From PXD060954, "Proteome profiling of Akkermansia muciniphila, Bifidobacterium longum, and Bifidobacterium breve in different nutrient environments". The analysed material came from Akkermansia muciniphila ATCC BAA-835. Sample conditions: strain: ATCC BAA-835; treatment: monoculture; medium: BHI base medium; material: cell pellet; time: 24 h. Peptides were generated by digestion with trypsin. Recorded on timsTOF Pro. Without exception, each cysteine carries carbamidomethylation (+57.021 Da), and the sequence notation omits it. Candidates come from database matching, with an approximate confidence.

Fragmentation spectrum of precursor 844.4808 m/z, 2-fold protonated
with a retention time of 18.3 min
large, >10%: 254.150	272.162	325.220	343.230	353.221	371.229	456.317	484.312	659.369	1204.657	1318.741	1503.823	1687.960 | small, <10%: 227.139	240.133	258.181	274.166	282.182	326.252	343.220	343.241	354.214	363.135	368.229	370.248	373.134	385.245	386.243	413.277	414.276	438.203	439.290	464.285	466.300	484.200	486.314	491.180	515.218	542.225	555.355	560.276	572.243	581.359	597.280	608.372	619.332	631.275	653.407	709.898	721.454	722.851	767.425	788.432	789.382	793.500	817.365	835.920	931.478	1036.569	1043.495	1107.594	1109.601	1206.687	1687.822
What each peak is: 254.150 -> b3-H2O; 258.181 -> y2-NH3; 272.162 -> b3; 282.182 -> internal IPA; 343.230 -> a4; 353.221 -> b4-H2O; 371.229 -> b4; 456.317 -> a5; 466.300 -> b5-H2O; 484.200 -> internal PADEA; 484.312 -> b5; 581.359 -> b6; 597.280 -> internal PADEAI; 608.372 -> y5; 659.369 -> y12++; 721.454 -> y6; 767.425 -> b8; 1036.569 -> y9; 1107.594 -> y10; 1204.657 -> y11; 1503.823 -> y14; 1687.960 -> prec
Possible peptides:
* LASVIPADEAIGYIKK (0.99)
Precursor error: -5.1 ppm
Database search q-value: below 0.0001
Organism: Akkermansia muciniphila
Observed mass: 1686.947 Da
Order not shown by the fragments: L1-A2, E9-A10, G12-K16